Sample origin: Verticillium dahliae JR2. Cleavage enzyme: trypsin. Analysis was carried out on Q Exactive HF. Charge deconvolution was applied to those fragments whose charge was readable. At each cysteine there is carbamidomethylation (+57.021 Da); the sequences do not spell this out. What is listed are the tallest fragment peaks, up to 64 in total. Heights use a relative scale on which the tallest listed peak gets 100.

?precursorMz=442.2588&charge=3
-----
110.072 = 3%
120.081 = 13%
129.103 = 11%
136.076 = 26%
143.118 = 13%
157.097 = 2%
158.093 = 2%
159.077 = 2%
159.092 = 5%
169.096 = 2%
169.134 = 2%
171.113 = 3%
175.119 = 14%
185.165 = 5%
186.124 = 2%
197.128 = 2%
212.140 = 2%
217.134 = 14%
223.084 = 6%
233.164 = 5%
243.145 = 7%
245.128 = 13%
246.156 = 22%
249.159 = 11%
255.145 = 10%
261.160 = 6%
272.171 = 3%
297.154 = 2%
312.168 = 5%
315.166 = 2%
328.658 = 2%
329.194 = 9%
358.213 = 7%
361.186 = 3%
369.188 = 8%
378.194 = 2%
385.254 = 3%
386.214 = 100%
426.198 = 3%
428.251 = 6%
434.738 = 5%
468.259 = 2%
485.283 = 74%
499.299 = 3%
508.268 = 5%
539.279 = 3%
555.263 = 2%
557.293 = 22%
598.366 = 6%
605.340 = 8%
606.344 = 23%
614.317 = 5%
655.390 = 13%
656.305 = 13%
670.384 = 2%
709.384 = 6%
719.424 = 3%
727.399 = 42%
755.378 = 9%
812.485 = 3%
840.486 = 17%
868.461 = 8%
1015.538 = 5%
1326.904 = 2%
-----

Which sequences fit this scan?
KGEIEIGIVGGPR
Match confidence: secure, 99%

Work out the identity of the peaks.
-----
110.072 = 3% ?
120.081 = 13% ?
129.103 = 11% int VG-28
136.076 = 26% ?
143.118 = 13% int IG-28
157.097 = 2% int VG
158.093 = 2% y1-17
159.077 = 2% ?
159.092 = 5% ?
169.096 = 2% b2-17
169.134 = 2% ?
171.113 = 3% int IG
175.119 = 14% y1
185.165 = 5% ?
186.124 = 2% b2
197.128 = 2% ?
212.140 = 2% ?
217.134 = 14% ?
223.084 = 6% ?
233.164 = 5% ?
243.145 = 7% y5(2+)
245.128 = 13% ?
246.156 = 22% ?
249.159 = 11% ?
255.145 = 10% y2-17
261.160 = 6% ?
272.171 = 3% y2
297.154 = 2% b3-18
312.168 = 5% y3-17
315.166 = 2% b3
328.658 = 2% ?
329.194 = 9% y3
358.213 = 7% ?
361.186 = 3% ?
369.188 = 8% y4-17
378.194 = 2% ?
385.254 = 3% ?
386.214 = 100% y4
426.198 = 3% ?
428.251 = 6% b4
434.738 = 5% ?
468.259 = 2% y5-17
485.283 = 74% y5
499.299 = 3% ?
508.268 = 5% ?
539.279 = 3% b5-18
555.263 = 2% ?
557.293 = 22% b5
598.366 = 6% y6
605.340 = 8% ?
606.344 = 23% ?
614.317 = 5% ?
655.390 = 13% y7
656.305 = 13% ?
670.384 = 2% ?
709.384 = 6% b7-18
719.424 = 3% ?
727.399 = 42% b7
755.378 = 9% ?
812.485 = 3% a8
840.486 = 17% b8
868.461 = 8% ?
1015.538 = 5% ?
1326.904 = 2% ?
-----

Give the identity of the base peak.
The ion at m/z 386.214 is y4, corresponding to the last 4 residues (GGPR), charge 1+.

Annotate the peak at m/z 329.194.
Peak m/z 329.194 -> y3: the last 3 residues (GPR), charge 1+.

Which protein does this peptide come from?
Proteasome alpha-type subunits domain-containing protein (BJF96_g7116, A0A2J8BY29), residues 212 to 224.